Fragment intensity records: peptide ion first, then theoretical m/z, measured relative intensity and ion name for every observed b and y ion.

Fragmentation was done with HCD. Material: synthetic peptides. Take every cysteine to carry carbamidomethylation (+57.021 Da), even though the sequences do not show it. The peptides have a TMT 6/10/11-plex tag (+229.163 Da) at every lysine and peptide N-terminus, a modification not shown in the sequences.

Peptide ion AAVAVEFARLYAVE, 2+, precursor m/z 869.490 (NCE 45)
1. 148.060,8 = y1
2. 247.129,9 = y2
3. 301.207,100 = b1
4. 372.244,99 = b2
5. 471.313,62 = b3
6. 542.350,94 = b4
7. 572.837,12 = b9 2+
8. 629.379,2 = b10 2+
9. 634.338,2 = y11 2+
10. 641.418,51 = b5
11. 710.911,3 = b11 2+
12. 746.430,2 = b12 2+
13. 750.414,6 = y6
14. 770.461,73 = b6
15. 821.452,6 = y7
16. 917.529,13 = b7
17. 968.520,15 = y8
18. 988.567,7 = b8
19. 1097.563,4 = y9
20. 1196.631,4 = y10
21. 1267.668,5 = y11
22. 1366.737,3 = y12
23. 1437.774,3 = y13

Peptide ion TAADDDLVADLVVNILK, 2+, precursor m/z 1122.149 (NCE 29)
1. 331.218,17 = b1
2. 376.276,100 = y1
3. 402.255,20 = b2
4. 489.360,53 = y2
5. 588.319,60 = b4
6. 602.444,24 = y3
7. 703.346,55 = b5
8. 716.487,49 = y4
9. 815.555,55 = y5
10. 818.373,80 = b6
11. 914.624,24 = y6
12. 931.457,54 = b7
13. 1027.708,75 = y7
14. 1030.525,66 = b8
15. 1101.562,29 = b9
16. 1142.735,29 = y8
17. 1213.772,53 = y9
18. 1216.589,91 = b10
19. 1312.840,33 = y10
20. 1329.674,46 = b11
21. 1425.924,51 = y11
22. 1428.742,49 = b12
23. 1527.810,33 = b13
24. 1540.951,33 = y12
25. 1641.853,17 = b14
26. 1655.978,29 = y13
27. 1754.937,29 = b15
28. 1771.005,9 = y14
29. 1842.042,10 = y15
30. 1868.021,18 = b16
31. 1913.079,13 = y16

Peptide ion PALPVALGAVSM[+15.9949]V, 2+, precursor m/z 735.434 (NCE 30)
1. 265.122,61 = y2
2. 352.154,100 = y3
3. 398.260,14 = b2
4. 451.222,14 = y4
5. 511.344,92 = b3
6. 522.259,3 = y5
7. 579.281,6 = y6
8. 608.397,6 = b4
9. 692.365,3 = y7
10. 707.465,47 = b5
11. 778.502,92 = b6
12. 891.586,56 = b7
13. 948.608,31 = b8
14. 959.523,3 = y10
15. 1019.645,86 = b9
16. 1118.714,69 = b10
17. 1205.745,19 = b11

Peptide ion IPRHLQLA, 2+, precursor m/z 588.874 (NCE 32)
1. 203.139,5 = y2
2. 331.198,6 = y3
3. 343.254,71 = b1
4. 367.237,12 = b4 2+
5. 423.779,22 = b5 2+
6. 487.809,86 = b6 2+
7. 544.351,58 = b7 2+
8. 581.341,15 = y5
9. 596.408,10 = b3
10. 733.467,3 = b4
11. 834.494,100 = y7
12. 846.551,5 = b5
13. 974.610,3 = b6

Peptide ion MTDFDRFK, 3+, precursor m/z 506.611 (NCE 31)
1. 262.176,2 = y2 2+
2. 340.226,50 = y3 2+
3. 361.211,6 = b1
4. 376.276,22 = y1
5. 397.740,1 = y4 2+
6. 462.258,5 = b2
7. 471.274,100 = y5 2+
8. 498.245,13 = b6 2+
9. 523.344,27 = y2
10. 528.787,2 = y6 2+
11. 571.779,1 = b7 2+
12. 577.285,73 = b3
13. 724.354,6 = b4
14. 839.381,22 = b5

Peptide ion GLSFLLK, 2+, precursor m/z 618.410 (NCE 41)
1. 287.192,36 = b1
2. 376.276,100 = y1
3. 400.276,32 = b2
4. 487.308,39 = b3
5. 489.360,42 = y2
6. 602.444,11 = y3
7. 634.376,42 = b4
8. 747.460,59 = b5
9. 749.512,18 = y4
10. 836.544,19 = y5
11. 860.544,22 = b6

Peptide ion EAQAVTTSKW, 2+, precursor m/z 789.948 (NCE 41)
1. 359.213,79 = b1
2. 430.250,50 = b2
3. 558.308,97 = b3
4. 562.355,22 = y2
5. 629.346,100 = b4
6. 649.387,23 = y3
7. 687.903,4 = b9 2+
8. 728.414,46 = b5
9. 750.435,24 = y4
10. 829.462,20 = b6
11. 851.482,29 = y5
12. 930.509,9 = b7
13. 950.551,10 = y6
14. 1017.541,7 = b8
15. 1021.588,12 = y7
16. 1149.646,4 = y8
17. 1220.684,7 = y9

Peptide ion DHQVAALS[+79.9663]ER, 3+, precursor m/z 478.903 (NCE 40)
1. 175.119,25 = y1
2. 241.632,19 = b2 2+
3. 304.162,9 = y2
4. 305.661,94 = b3 2+
5. 345.197,52 = b1
6. 355.195,12 = b4 2+
7. 390.714,7 = b5 2+
8. 426.232,3 = b6 2+
9. 482.256,100 = b2
10. 545.756,6 = y9 2+
11. 610.315,20 = b3

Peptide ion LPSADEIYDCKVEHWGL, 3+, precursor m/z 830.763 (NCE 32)
1. 343.254,58 = b1
2. 375.203,14 = y3
3. 512.262,27 = y4
4. 598.376,7 = b4
5. 629.334,16 = y8 2+
6. 641.304,6 = y5
7. 686.848,4 = y9 2+
8. 713.403,18 = b5
9. 768.379,37 = y10 2+
10. 842.446,46 = b6
11. 875.958,34 = b11 2+
12. 889.443,8 = y12 2+
13. 925.492,29 = b12 2+
14. 955.530,21 = b7
15. 990.013,100 = b13 2+
16. 1058.543,38 = b14 2+
17. 1074.517,27 = y16 2+
18. 1118.593,5 = b8
19. 1233.620,12 = b9
20. 1372.688,5 = y9
21. 1535.751,4 = y10

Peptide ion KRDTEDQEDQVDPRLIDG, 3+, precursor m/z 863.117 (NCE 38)
1. 372.268,2 = b2 2+
2. 429.782,6 = b3 2+
3. 544.827,4 = b5 2+
4. 587.428,2 = b1
5. 602.340,33 = b6 2+
6. 666.370,2 = b7 2+
7. 670.388,100 = y6
8. 730.891,4 = b8 2+
9. 788.404,22 = b9 2+
10. 852.434,7 = b10 2+
11. 858.556,2 = b3
12. 901.968,3 = b11 2+
13. 959.481,21 = b12 2+
14. 1012.542,1 = y9
15. 1203.673,1 = b6

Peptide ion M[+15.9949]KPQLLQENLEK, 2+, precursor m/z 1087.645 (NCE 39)
1. 376.276,100 = y1
2. 377.206,5 = b1
3. 505.318,26 = y2
4. 618.402,12 = y3
5. 732.445,18 = y4
6. 734.464,7 = b2
7. 778.947,3 = b9 2+
8. 861.488,12 = y5
9. 899.546,3 = y11 2+
10. 989.547,10 = y6
11. 1102.631,9 = y7
12. 1215.715,4 = y8
13. 1343.773,2 = y9
14. 1440.826,10 = y10

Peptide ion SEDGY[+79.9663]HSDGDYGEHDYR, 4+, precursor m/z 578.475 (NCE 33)
1. 175.119,6 = y1
2. 295.638,44 = y4 2+
3. 317.202,2 = b1
4. 338.182,72 = y2
5. 360.159,5 = y5 2+
6. 371.153,1 = y9 3+
7. 388.670,16 = y6 2+
8. 446.245,6 = b2
9. 453.209,22 = y3
10. 470.201,87 = y7 2+
11. 484.192,21 = y12 3+
12. 499.695,28 = b6 2+
13. 527.715,2 = y8 2+
14. 543.211,9 = b7 2+
15. 556.226,17 = y9 2+
16. 561.272,31 = b3
17. 565.202,3 = y13 3+
18. 584.209,25 = y14 3+
19. 590.268,27 = y4
20. 600.724,19 = b8 2+
21. 613.739,12 = y10 2+
22. 618.293,15 = b4
23. 620.230,7 = b14 3+
24. 622.551,3 = y15 3+
25. 629.235,6 = b9 2+
26. 657.255,28 = y11 2+
27. 658.572,29 = b15 3+
28. 686.748,100 = b10 2+
29. 712.927,2 = b16 3+
30. 719.311,7 = y5
31. 725.785,4 = y12 2+
32. 768.280,7 = b11 2+
33. 776.332,12 = y6
34. 796.791,20 = b12 2+
35. 861.323,34 = b5
36. 939.396,3 = y7
37. 998.382,1 = b6
38. 1111.444,1 = y9

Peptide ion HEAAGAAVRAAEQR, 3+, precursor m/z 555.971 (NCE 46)
1. 175.119,65 = y1
2. 184.118,8 = b1 2+
3. 248.639,33 = b2 2+
4. 284.158,37 = b3 2+
5. 303.178,100 = y2
6. 319.677,17 = b4 2+
7. 348.187,67 = b5 2+
8. 367.229,47 = b1
9. 383.706,20 = b6 2+
10. 415.236,2 = y7 2+
11. 419.224,8 = b7 2+
12. 432.220,6 = y3
13. 450.754,2 = y8 2+
14. 496.272,36 = b2
15. 503.257,13 = y4
16. 514.783,3 = y10 2+
17. 546.809,8 = b9 2+
18. 567.309,21 = b3
19. 574.294,36 = y5
20. 582.328,3 = b10 2+
21. 585.821,20 = y12 2+
22. 617.846,4 = b11 2+
23. 638.346,11 = b4
24. 650.342,17 = y13 2+
25. 682.368,14 = b12 2+
26. 695.367,30 = b5
27. 746.397,8 = b13 2+
28. 766.405,20 = b6
29. 837.442,15 = b7
30. 936.510,3 = b8
31. 1028.560,2 = y10
32. 1099.597,1 = y11
33. 1170.634,2 = y12

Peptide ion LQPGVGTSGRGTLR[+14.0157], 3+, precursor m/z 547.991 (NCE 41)
1. 189.135,40 = y1
2. 302.219,3 = y2
3. 343.254,60 = b1
4. 380.725,3 = y7 2+
5. 403.266,1 = y3
6. 431.249,2 = y8 2+
7. 459.759,4 = y9 2+
8. 460.288,13 = y4
9. 471.313,100 = b2
10. 509.294,2 = y10 2+
11. 537.804,4 = y11 2+
12. 568.366,1 = b3
13. 586.331,35 = y12 2+
14. 591.843,1 = b10 2+
15. 620.354,2 = b11 2+
16. 625.387,43 = b4
17. 650.360,8 = y13 2+
18. 670.878,2 = b12 2+
19. 724.456,6 = b5
20. 727.420,4 = b13 2+
21. 781.477,5 = b6
22. 882.525,1 = b7
23. 918.512,2 = y9
24. 969.557,2 = b8
25. 1017.580,1 = y10
26. 1171.654,3 = y12